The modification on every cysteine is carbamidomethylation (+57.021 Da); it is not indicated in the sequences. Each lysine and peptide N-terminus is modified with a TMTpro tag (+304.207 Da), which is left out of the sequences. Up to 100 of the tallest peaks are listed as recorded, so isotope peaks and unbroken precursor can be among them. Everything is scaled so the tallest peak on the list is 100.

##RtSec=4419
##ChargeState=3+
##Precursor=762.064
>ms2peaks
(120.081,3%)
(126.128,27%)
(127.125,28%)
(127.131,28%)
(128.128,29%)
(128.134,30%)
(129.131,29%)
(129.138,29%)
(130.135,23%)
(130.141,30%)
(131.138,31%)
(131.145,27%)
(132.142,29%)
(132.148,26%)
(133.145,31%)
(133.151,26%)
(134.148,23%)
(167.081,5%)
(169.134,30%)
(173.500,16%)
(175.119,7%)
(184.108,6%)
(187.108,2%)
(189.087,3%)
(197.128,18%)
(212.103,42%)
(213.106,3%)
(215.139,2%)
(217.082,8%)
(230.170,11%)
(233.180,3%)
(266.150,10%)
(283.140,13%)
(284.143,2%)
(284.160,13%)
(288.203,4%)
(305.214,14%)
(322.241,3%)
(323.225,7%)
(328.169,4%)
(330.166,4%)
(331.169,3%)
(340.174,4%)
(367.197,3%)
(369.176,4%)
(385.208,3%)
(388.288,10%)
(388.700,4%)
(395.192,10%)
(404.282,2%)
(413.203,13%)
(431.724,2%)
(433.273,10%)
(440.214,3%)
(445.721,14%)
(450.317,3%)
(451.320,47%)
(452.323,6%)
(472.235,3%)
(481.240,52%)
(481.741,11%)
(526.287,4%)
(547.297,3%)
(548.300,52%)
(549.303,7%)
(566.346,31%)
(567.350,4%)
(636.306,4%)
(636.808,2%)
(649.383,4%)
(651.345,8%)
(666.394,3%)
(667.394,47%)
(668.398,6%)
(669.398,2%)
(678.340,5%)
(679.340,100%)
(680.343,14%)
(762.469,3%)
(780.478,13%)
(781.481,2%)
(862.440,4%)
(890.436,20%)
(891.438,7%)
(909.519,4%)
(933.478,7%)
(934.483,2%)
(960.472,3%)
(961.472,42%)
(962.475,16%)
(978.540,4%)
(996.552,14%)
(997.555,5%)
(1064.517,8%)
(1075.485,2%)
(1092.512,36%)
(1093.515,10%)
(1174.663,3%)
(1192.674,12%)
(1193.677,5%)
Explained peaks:
ion	m/z
y1	451.320
y2	566.346
y3	667.394
y4	780.478
y5	909.519
y6	996.552
y8	1192.674
b1	433.273
b2	548.300
b3	679.340
b5	890.436
b6	961.472
b7	1092.512
y3-H2O	649.383
y4-H2O	762.469
y6-H2O	978.540
y8-H2O	1174.663
b7-NH3	1075.485
a3	651.345
a5	862.440
a6	933.478
a7	1064.517
internal PV-CO	169.134
internal PN-CO	184.108
internal VS	187.108
internal SE-CO	189.087
internal PV	197.128
internal PN	212.103
internal LT	215.139
internal SE	217.082
internal PVS-H2O	266.150
internal PNA	283.140
internal PVS	284.160
internal MPV	328.169
internal SEL	330.166
internal PVSE	413.203
internal PVSEL	526.287
cleaved tag	305.214
reporter ion	126.128
reporter ion	127.125
reporter ion	127.131
reporter ion	128.128
reporter ion	128.134
reporter ion	129.131
reporter ion	129.138
reporter ion	130.135
reporter ion	130.141
reporter ion	131.138
reporter ion	131.145
reporter ion	132.142
reporter ion	132.148
reporter ion	133.145
reporter ion	133.151
reporter ion	134.148
internal PN M+1	213.106
internal PNA M+1	284.143
y1 M+1	452.323
b2 M+1	549.303
y2 M+1	567.350
y3 M+1	668.398
y3 M+2	669.398
b3 M+1	680.343
y4 M+1	781.481
b5 M+1	891.438
a6 M+1	934.483
b6 M+1	962.475
y6 M+1	997.555
b7 M+1	1093.515
y8 M+1	1193.677
Peptide candidates:
1. QDMPNAMPVSELTDK (secure)
Modifications: only the fixed ones; Formula: C85[13C]14H164N20[15N]4O32S2; Calculated monoisotopic mass: 2283.1736 Da; Explained intensity: 85%; Bonds covered: 12 of 14; Protein match: ADP-ribosylation factor 5 (Arf5, P84083); Residues: 128-142; Taxon: Rattus norvegicus; Neutral mass: 2283.170 Da; Residues whose order the peaks leave open: P4-N5, P8-V9

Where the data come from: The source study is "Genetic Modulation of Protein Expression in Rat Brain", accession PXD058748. Sample species: Rattus norvegicus. Experimental condition: material: whole brain. Protein digestion was performed with trypsin. Peptides were fragmented with HCD and the spectra were recorded on Orbitrap Fusion.